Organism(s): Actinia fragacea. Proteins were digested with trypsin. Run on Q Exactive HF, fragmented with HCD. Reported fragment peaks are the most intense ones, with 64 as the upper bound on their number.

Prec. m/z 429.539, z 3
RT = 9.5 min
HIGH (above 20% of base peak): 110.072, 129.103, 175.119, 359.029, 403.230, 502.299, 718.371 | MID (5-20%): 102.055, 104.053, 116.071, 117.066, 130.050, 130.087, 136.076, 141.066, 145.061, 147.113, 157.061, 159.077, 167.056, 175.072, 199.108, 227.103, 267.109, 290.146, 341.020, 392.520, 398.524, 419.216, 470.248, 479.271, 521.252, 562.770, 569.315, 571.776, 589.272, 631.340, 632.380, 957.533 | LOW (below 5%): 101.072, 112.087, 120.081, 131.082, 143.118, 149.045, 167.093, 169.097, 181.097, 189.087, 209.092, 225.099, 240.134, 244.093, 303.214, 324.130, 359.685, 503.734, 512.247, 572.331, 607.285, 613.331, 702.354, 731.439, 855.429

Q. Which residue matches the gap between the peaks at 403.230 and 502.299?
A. The difference is 99.069, which corresponds to valine (V), residue mass 99.068.

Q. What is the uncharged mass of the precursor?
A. 1285.595 Da, calculated as (m/z − 1.00728) × 3.

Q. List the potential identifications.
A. GSTGEHSEVIDR (firm)

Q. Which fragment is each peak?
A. 102.06 (E immonium), 110.07 (H immonium), 112.09 (R-17 immonium), 117.07 (a_2), 145.06 (b_2), 175.12 (y_1), 290.15 (y_2), 324.13 (GEH internal), 403.23 (y_3), 419.22 (y_7-18^2), 502.30 (y_4), 512.25 (y_9-18^2), 521.25 (y_9^2), 562.77 (y_10-18^2), 571.78 (y_10^2), 613.33 (y_5-18), 631.34 (y_5), 718.37 (y_6), 855.43 (y_7)

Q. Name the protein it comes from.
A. Arginine kinase-like (LOC116308988, A0A6P8J6I9, Actinia tenebrosa), residues 335 to 346.